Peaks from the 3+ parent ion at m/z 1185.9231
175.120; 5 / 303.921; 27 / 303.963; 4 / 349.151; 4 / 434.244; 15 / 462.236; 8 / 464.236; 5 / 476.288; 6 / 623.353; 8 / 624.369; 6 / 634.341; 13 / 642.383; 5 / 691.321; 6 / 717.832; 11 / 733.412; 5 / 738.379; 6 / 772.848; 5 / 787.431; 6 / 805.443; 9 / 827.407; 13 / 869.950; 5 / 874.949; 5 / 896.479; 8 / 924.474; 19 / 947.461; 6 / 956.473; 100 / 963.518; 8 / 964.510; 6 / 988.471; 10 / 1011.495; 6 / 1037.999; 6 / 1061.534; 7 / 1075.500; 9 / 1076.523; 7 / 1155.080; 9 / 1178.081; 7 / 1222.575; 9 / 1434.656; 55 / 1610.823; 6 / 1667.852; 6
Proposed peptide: EKGTLLYGTPTMFVDILNQPDFSSYDFTSIR, 0.90
Modified residues: none | Molecular formula: C162H243N37O51S | Calculated monoisotopic mass: 3554.7279 Da | Error: +5.5 ppm | Matched intensity: 39% | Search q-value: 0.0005 | Taxon: Mus musculus | Precursor neutral mass: 3554.747 Da
Peak assignments: y(12) = 1434.656, b(15)(2+) = 827.407, y(12)(2+) = 717.832, y(8) = 988.471, y(9) = 1075.500, y(10) = 1222.575, b(7) = 805.443, b(9) = 963.518, y(5) = 623.353, b(19)(2+) = 1061.534, y(6) = 738.379, b(7)-H2O = 787.431, b(6)-H2O = 624.369, y(4) = 476.288, b(6) = 642.383, b(16)-H2O(2+) = 874.949, y(13)-H2O(2+) = 772.848, y(1) = 175.120

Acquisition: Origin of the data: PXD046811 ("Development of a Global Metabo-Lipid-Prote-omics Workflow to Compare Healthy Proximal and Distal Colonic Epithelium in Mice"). This sample is of Mus musculus origin. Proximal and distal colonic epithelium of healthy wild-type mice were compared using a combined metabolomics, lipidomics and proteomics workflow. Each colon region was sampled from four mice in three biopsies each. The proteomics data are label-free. Sample details: genotype: wild type; health: healthy. Cleavage enzyme: trypsin. Instrument used: Q Exactive HF-X. Fragmentation used: HCD.